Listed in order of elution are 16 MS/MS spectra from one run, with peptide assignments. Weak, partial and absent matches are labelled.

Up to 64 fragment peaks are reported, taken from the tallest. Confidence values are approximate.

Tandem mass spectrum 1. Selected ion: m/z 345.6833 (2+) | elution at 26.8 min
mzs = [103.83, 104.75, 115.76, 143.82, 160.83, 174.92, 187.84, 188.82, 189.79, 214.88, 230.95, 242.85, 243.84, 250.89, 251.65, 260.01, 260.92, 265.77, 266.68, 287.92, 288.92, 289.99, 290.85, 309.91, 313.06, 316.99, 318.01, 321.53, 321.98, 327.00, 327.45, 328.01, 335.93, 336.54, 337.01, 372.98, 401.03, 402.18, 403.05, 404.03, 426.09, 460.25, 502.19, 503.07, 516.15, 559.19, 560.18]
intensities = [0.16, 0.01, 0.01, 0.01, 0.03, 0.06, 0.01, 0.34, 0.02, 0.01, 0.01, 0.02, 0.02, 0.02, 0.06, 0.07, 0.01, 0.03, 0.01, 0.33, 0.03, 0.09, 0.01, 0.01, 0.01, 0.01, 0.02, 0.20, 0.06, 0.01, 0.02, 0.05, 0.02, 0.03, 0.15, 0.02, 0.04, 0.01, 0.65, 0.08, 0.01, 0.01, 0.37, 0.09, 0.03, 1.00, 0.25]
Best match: not identified

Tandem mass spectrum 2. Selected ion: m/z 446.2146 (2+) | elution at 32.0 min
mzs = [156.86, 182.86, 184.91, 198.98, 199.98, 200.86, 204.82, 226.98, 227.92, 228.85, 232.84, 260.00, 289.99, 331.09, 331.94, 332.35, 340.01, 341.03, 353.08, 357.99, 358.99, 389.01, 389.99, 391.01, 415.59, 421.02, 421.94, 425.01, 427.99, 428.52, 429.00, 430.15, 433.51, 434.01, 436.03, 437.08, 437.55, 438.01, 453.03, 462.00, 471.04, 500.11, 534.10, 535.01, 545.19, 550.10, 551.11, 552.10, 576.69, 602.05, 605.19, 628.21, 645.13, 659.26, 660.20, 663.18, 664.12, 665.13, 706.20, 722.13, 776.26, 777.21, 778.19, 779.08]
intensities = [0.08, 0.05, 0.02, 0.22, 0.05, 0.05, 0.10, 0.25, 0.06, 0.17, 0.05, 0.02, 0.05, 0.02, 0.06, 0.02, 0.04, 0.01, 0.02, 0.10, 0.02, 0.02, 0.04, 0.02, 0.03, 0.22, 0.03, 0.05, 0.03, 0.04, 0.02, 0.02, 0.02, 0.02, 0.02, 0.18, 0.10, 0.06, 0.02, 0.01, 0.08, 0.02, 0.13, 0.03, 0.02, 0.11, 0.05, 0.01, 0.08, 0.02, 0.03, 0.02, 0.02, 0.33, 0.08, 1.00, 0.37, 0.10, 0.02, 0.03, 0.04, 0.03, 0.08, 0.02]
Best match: LDELMDR, probability 80%
Fragment ions:
156.86 → y1-H2O
228.85 → b2
289.99 → y2
340.01 → b3-H2O
357.99 → b3
358.99 → b3 13C
421.02 → y3
421.94 → y3 13C
437.08 → parent-H2O 2+
471.04 → b4
534.10 → y4
535.01 → y4 13C
645.13 → y5-H2O
663.18 → y5
664.12 → y5 13C
778.19 → y6
779.08 → y6 13C

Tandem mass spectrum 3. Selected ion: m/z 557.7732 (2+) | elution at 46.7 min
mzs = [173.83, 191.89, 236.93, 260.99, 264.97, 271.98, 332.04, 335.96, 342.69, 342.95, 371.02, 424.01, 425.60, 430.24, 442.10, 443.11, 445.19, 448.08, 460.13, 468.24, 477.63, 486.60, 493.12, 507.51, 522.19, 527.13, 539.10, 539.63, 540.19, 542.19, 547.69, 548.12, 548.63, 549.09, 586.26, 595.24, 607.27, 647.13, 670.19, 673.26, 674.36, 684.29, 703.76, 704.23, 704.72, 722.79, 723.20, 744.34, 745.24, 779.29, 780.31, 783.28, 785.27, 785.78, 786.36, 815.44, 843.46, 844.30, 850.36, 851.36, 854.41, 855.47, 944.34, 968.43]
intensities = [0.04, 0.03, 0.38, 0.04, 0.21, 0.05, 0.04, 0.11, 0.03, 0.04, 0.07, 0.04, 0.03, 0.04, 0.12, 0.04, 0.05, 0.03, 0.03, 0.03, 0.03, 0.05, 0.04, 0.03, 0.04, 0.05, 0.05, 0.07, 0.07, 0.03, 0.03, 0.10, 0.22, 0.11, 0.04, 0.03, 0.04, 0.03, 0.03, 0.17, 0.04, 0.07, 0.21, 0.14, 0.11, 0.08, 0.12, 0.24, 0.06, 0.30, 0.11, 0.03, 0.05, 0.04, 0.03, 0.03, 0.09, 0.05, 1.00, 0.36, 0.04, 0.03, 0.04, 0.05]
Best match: no confident match

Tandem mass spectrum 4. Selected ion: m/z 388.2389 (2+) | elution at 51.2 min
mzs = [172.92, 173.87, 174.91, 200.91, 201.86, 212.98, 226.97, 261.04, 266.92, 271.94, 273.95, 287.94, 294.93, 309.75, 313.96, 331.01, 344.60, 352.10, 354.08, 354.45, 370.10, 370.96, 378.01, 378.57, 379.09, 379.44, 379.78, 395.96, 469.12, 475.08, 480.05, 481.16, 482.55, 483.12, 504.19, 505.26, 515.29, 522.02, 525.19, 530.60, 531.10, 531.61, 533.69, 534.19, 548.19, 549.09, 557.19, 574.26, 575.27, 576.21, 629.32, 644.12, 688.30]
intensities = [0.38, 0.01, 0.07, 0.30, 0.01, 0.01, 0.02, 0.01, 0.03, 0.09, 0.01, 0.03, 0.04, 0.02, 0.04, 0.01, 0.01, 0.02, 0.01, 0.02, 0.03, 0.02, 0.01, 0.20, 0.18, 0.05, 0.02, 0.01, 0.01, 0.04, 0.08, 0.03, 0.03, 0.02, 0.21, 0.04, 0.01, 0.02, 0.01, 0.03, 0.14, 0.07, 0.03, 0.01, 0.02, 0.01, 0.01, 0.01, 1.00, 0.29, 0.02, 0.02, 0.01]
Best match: unknown

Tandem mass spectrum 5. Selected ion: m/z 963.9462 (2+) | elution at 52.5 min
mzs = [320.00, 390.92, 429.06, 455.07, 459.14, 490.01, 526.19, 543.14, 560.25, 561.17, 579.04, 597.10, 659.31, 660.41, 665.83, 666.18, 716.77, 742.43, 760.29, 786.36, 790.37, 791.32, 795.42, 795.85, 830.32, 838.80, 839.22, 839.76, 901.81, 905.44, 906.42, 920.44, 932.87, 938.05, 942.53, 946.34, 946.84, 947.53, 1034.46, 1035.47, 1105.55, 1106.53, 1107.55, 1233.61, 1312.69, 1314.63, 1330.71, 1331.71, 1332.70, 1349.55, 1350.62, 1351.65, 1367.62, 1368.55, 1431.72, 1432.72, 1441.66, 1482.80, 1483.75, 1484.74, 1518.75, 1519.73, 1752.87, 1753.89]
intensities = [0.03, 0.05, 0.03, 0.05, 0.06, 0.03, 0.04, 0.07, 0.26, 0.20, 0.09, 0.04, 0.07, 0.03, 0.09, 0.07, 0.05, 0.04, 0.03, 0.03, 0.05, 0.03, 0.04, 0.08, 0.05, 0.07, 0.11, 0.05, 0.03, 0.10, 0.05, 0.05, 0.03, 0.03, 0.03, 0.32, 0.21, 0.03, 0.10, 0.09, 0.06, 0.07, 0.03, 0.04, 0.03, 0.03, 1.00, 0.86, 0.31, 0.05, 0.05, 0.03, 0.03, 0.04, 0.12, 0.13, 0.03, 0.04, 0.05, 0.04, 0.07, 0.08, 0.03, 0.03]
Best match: SYSASTPQAEDMVTGNIR, probability 99%
Cleavages seen: 15 of 17; Residues whose order the peaks leave open: G15-I17
Fragment ions:
459.14 → y4
560.25 → y5
597.10 → b6
659.31 → y6
660.41 → y6 13C
665.83 → y12 2+
790.37 → y7
791.32 → y7 13C
795.85 → y15 2+
839.22 → y16 2+
905.44 → y8
906.42 → y8 13C
920.44 → y17 2+
1034.46 → y9
1105.55 → y10
1233.61 → y11
1312.69 → y12-H2O
1330.71 → y12
1331.71 → y12 13C
1349.55 → b13-H2O
1350.62 → b13-NH3
1351.65 → b13-NH3 13C
1367.62 → b13
1431.72 → y13
1432.72 → y13 13C
1518.75 → y14
1519.73 → y14 13C
1752.87 → b17
1753.89 → b17 13C

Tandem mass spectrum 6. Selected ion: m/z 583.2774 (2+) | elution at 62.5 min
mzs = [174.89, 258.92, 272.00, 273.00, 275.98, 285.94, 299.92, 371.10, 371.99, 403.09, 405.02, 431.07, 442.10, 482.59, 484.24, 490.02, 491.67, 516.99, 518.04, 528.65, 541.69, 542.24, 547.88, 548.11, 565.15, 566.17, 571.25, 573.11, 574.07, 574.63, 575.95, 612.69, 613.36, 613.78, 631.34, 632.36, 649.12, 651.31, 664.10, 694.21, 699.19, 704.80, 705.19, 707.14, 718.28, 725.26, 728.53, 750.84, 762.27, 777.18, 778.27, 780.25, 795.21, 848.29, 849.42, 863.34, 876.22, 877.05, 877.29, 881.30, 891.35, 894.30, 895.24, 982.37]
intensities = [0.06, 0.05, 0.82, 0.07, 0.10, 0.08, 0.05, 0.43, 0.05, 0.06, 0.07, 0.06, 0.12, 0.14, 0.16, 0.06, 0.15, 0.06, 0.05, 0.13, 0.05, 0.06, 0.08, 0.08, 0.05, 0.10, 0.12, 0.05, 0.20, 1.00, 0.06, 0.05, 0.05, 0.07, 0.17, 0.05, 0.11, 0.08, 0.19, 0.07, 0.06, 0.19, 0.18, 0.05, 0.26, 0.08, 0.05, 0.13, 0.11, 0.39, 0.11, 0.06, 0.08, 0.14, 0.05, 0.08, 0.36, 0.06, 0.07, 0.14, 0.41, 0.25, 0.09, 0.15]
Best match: EGMGC(+57.02)FLVPR, probability 99%
Cleavages seen: 6 of 9; Residues whose order the peaks leave open: E1-M3, G4-C5
Fragment ions:
174.89 → y1
272.00 → y2
299.92 → b3-H2O
371.10 → y3
371.99 → y3 13C
484.24 → y4
516.99 → b5-H2O
574.63 → parent-H2O 2+
631.34 → y5
632.36 → y5 13C
664.10 → b6-H2O
777.18 → b7-H2O
778.27 → b7-H2O 13C
795.21 → b7
848.29 → y7
849.42 → y7 13C
876.22 → b8-H2O
877.05 → b8-H2O 13C
894.30 → b8
895.24 → b8 13C

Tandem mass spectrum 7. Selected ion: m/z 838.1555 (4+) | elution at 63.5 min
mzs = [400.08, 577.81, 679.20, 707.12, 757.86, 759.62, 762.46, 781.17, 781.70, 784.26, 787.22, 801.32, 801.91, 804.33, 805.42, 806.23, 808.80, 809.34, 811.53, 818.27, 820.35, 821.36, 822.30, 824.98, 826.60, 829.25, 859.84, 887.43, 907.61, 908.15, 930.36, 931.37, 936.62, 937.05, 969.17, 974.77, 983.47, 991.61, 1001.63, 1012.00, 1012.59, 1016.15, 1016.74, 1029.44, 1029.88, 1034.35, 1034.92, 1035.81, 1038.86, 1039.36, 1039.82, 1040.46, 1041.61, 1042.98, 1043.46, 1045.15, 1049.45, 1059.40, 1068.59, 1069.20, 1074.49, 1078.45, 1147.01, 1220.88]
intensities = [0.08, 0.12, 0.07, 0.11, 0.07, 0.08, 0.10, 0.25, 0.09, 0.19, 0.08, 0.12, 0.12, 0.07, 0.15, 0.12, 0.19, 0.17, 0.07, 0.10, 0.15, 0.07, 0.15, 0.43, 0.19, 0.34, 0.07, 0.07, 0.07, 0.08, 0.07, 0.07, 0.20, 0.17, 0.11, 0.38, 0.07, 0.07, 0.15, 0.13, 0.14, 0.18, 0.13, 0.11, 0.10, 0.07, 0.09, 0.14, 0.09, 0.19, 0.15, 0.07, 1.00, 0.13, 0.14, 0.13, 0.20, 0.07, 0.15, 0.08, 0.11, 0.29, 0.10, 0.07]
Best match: no reliable match

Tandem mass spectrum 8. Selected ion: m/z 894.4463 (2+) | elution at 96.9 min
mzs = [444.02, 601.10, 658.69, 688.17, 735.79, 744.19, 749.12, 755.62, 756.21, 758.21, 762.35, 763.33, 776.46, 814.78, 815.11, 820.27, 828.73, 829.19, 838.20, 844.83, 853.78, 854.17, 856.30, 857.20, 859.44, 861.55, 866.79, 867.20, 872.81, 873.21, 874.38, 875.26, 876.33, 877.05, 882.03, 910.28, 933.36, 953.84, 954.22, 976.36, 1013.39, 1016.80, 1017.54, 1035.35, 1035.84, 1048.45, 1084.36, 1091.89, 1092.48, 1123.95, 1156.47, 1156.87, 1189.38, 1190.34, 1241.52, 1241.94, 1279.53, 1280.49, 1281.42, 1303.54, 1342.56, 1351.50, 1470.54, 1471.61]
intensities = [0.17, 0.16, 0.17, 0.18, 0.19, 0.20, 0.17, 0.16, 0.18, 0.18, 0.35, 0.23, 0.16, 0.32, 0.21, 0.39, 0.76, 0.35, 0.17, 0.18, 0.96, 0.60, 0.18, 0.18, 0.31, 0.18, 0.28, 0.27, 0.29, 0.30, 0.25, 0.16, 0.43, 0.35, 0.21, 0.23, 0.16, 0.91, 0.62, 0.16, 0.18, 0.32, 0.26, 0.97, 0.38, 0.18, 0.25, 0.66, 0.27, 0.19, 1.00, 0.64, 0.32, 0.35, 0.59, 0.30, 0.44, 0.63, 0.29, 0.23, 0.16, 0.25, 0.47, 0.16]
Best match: not identified

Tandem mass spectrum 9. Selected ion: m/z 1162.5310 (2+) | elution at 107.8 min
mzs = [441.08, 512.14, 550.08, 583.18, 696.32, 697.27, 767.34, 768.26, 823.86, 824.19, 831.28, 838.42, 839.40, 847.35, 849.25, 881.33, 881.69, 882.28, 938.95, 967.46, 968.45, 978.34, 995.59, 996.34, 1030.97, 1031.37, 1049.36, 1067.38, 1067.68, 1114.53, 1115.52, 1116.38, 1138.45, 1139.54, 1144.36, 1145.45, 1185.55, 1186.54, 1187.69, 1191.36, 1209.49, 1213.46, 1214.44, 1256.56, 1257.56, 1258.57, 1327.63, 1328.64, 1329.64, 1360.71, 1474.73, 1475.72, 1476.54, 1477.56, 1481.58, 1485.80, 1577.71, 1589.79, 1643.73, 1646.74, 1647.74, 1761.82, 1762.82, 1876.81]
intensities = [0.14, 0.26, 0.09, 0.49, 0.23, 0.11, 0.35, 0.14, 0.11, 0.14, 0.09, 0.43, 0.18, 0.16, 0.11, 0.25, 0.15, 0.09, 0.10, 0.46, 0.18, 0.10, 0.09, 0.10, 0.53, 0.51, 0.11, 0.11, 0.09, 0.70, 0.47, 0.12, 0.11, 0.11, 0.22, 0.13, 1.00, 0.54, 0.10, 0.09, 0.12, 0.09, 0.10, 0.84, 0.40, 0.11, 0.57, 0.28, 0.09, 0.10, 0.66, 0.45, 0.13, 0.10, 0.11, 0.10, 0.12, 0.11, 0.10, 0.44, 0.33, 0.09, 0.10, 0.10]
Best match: not identified

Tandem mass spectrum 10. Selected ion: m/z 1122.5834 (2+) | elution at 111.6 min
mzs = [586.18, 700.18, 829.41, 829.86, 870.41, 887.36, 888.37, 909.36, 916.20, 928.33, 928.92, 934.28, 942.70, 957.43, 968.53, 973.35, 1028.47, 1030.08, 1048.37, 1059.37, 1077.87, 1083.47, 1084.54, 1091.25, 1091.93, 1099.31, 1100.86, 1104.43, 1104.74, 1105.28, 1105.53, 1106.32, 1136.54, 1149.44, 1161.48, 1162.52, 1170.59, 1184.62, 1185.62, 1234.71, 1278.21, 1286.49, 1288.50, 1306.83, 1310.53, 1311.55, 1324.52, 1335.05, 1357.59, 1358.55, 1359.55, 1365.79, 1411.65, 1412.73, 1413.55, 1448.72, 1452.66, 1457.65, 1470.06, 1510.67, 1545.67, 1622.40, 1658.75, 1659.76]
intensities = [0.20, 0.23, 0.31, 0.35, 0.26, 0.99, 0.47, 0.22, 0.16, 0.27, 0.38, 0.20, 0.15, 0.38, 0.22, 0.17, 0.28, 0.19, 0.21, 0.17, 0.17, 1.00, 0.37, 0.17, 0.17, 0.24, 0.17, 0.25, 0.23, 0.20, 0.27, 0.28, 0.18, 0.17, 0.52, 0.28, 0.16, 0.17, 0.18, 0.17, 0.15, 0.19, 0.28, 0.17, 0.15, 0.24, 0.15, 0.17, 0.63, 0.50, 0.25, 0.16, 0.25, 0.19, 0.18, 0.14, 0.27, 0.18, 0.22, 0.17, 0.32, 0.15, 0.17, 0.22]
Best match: DGFDVTVVTGGLPVPGFPGEGVK, probability 90%
Cleavages seen: 7 of 22; Residues whose order the peaks leave open: D1-V7, P13-V14, P15-F17, P18-K23
Fragment ions:
586.18 → y6
887.36 → y9
888.37 → y9 13C
934.28 → b9
973.35 → b10-H2O
1048.37 → b11
1083.47 → y11
1084.54 → y11 13C
1161.48 → b12
1162.52 → b12 13C
1310.53 → y14
1357.59 → b14
1358.55 → b14 13C
1411.65 → y15
1412.73 → y15 13C
1510.67 → y16
1658.75 → b17
1659.76 → b17 13C

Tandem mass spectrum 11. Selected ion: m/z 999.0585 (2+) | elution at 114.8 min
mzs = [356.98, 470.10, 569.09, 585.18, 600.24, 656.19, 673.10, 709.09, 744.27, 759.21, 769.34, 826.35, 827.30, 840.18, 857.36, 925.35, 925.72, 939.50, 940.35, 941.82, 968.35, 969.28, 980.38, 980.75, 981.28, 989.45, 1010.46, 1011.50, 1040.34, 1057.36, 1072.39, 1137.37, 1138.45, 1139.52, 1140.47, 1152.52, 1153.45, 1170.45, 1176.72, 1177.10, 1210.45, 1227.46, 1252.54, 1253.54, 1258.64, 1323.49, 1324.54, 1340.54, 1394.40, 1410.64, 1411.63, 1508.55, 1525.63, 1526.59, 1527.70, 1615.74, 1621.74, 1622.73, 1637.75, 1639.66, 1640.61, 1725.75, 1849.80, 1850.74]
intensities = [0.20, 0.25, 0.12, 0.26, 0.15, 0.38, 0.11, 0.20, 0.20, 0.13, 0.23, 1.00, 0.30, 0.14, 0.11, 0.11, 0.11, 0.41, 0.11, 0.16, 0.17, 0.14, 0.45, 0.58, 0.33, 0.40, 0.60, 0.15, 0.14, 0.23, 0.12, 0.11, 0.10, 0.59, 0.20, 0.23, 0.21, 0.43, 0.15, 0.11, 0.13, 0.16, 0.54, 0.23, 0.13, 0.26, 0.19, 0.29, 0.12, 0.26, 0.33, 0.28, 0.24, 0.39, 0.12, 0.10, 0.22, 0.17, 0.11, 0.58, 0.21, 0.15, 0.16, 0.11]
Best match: unassigned

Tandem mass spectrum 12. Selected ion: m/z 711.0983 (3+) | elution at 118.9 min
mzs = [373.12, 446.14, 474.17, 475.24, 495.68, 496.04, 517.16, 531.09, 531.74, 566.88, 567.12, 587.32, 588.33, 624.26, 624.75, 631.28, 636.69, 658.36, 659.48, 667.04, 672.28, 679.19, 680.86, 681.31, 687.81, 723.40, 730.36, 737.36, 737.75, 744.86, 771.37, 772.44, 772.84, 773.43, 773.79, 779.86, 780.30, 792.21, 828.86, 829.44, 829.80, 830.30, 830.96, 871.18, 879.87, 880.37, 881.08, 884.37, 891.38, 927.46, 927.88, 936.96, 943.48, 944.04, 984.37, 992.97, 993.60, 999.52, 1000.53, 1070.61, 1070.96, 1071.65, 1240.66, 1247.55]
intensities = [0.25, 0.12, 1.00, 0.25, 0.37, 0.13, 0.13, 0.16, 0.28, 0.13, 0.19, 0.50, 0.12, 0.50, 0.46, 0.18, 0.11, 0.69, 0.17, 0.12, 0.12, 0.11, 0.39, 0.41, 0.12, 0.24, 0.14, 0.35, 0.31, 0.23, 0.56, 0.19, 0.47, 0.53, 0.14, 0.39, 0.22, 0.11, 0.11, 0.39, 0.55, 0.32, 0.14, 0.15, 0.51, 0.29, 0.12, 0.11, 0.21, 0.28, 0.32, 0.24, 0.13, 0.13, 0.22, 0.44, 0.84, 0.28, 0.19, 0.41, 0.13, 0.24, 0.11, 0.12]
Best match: LHQTGAIAVVAADILALTLLK, probability 45% or LHQAGAISIVAADILALTLLK, probability 30% or LHQSGAIAIVAADILALTLLK, probability 25%
The evidence is split between these peptides.
Fragment ions (top candidate):
373.12 → y3
446.14 → b9 2+
474.17 → y4
475.24 → y4 13C
495.68 → b10 2+
531.74 → b11 2+
566.88 → b12 2+
587.32 → y5
588.33 → y5 13C
624.26 → b13 2+
658.36 → y6
659.48 → y6 13C
681.31 → b14 2+
737.36 → b15 2+
771.37 → y7
772.44 → y7 13C
773.43 → b16 2+
792.21 → b8
829.80 → b17 2+
879.87 → b18 2+
891.38 → b9
927.46 → b19-H2O 2+
936.96 → b19 2+
992.97 → b20 2+
999.52 → y9
1000.53 → y9 13C
1070.61 → y10
1240.66 → y12
1247.55 → b13

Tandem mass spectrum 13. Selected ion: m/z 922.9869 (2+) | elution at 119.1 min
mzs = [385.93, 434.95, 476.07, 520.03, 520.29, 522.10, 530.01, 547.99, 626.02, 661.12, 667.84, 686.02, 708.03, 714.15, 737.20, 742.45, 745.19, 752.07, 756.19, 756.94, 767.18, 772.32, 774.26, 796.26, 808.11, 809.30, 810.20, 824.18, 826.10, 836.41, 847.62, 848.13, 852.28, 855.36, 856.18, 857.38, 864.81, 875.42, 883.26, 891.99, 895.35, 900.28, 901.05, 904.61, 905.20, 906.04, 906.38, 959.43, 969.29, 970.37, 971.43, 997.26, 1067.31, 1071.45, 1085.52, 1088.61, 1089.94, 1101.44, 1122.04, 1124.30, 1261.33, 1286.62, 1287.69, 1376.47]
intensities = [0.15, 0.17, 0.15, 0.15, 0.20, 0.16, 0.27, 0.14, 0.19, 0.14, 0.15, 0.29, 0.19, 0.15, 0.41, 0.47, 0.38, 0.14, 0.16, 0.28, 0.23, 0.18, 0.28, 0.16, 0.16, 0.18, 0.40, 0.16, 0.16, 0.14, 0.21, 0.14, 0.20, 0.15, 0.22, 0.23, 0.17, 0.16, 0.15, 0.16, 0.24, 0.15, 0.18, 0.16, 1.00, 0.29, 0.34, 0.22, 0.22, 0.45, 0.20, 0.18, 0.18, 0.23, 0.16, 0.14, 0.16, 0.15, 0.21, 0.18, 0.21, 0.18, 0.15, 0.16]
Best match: TTVVEMLTDLGYYVLK, probability 75%
Fragment ions:
522.10 → y4
661.12 → b6
742.45 → y6
756.19 → b7-H2O
772.32 → y13 2+
774.26 → b7
855.36 → y7
857.38 → b8-H2O
875.42 → b8
970.37 → y8
971.43 → y8 13C
1071.45 → y9
1085.52 → b10-H2O

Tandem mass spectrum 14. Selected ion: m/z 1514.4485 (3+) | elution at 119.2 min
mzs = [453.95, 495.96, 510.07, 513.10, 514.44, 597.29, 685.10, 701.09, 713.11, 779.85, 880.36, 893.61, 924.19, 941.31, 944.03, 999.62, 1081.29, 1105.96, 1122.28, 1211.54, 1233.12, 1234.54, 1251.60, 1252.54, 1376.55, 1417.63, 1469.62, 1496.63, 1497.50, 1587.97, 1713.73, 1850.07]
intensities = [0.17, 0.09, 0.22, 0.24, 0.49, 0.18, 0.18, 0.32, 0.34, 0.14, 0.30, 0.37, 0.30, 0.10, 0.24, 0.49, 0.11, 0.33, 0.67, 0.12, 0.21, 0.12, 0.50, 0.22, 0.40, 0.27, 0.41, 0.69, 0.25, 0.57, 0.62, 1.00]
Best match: not identified

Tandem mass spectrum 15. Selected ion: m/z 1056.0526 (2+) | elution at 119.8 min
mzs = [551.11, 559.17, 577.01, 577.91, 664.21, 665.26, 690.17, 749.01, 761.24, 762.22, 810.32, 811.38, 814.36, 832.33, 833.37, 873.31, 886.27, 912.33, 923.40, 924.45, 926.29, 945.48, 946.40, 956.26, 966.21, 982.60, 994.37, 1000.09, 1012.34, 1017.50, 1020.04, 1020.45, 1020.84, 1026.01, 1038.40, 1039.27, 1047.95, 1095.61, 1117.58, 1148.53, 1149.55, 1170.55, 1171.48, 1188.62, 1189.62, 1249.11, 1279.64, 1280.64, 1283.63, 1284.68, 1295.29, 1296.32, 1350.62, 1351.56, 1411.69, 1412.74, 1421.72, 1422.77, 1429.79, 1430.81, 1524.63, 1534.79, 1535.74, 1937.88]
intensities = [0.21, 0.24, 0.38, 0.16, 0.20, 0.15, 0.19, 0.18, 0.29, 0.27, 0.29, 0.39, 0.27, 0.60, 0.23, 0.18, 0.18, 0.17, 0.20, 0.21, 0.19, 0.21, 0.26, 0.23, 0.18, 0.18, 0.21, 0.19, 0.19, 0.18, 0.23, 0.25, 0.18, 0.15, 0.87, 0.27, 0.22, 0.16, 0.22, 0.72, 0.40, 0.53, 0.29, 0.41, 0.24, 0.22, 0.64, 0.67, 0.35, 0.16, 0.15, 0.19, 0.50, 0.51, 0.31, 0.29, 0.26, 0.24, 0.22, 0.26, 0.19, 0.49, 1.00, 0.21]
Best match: (-17.03)-QLDQTLGAIATAIAAIDEGTR, probability 99%
Cleavages seen: 10 of 20; Residues whose order the peaks leave open: Q1-L6, G7-A8, D17-R21
Fragment ions:
551.11 → b5-H2O
559.17 → y5-H2O or y11 2+
577.01 → y5
577.91 → y5 13C
664.21 → b6-H2O
690.17 → y6
761.24 → y7
810.32 → b8
814.36 → y8-H2O
832.33 → y8
833.37 → y8 13C
923.40 → b9
945.48 → y9
994.37 → b10
1095.61 → b11
1117.58 → y11
1148.53 → b12-H2O
1149.55 → b12-H2O 13C
1188.62 → y12
1189.62 → y12 13C
1279.64 → b13
1350.62 → b14
1351.56 → b14 13C
1421.72 → b15
1422.77 → b15 13C
1429.79 → y15
1534.79 → b16

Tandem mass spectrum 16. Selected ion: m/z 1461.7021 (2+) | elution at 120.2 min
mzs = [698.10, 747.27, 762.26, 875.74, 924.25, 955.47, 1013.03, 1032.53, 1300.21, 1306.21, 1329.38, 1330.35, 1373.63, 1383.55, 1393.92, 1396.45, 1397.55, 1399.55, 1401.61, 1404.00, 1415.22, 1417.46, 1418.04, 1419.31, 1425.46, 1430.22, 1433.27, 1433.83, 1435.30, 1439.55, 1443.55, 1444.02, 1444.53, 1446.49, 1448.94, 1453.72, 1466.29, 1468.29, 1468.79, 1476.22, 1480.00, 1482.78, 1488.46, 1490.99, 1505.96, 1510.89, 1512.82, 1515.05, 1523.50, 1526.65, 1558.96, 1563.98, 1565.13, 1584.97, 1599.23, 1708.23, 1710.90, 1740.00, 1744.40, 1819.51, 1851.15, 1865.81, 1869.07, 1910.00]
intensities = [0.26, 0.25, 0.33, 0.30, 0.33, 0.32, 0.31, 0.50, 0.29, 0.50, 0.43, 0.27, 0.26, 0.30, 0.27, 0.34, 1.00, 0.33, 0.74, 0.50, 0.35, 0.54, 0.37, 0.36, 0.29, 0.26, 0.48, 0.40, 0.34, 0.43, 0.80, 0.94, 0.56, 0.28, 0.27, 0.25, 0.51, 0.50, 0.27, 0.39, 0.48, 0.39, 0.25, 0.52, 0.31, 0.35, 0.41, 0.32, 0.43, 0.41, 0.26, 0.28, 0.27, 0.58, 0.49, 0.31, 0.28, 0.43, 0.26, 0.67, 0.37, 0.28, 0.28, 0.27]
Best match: unknown

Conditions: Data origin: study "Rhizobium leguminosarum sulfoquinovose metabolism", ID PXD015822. Taxonomy: Rhizobium cf. leguminosarum. Conditions of this sample: material: whole cell lysate; treatment: sulfoquinovose. Digested with trypsin. Instrument: LTQ Orbitrap Elite (fragmentation by CID). Fragments were measured at unit resolution, so match them within 0.5 m/z.